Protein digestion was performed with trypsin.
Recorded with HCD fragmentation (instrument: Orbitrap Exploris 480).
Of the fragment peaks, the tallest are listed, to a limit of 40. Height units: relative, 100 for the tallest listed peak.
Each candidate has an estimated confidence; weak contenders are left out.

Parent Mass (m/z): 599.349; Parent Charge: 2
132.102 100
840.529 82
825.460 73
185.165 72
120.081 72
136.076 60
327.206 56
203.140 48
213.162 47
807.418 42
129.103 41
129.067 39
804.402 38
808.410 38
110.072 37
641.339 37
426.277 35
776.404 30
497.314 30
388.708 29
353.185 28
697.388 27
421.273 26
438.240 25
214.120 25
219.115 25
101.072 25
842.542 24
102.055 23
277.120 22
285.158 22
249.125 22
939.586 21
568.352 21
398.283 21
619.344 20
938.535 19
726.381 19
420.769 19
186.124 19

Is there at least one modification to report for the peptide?
None to report.

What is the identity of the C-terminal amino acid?
Leucine or isoleucine, written L/I.

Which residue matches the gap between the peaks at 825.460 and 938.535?
That is a gap of 113.075, so it matches leucine or isoleucine (L/I) (residue mass 113.084).

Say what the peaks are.
101.072: imm. Q, 102.055: imm. E, 132.102: y1+, 185.165: a2+, 203.140: y2+, 213.162: b2+, 285.158: internal NVA, 327.206: b3+, 426.277: b4+, 497.314: b5+, 568.352: b6+, 697.388: b7+, 808.410: b8-NH3+, 825.460: b8+, 938.535: b9+

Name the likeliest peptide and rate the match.
LVNVAAEQLGAL
Match confidence: near certain

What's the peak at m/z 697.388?
m/z 697.388 = b7+; the first 7 residues (LVNVAAE), charge 1+.

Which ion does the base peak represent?
At m/z 132.102 the ion is y1+, which denotes the last residue (L), charge 1+.

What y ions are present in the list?
y1 and y2.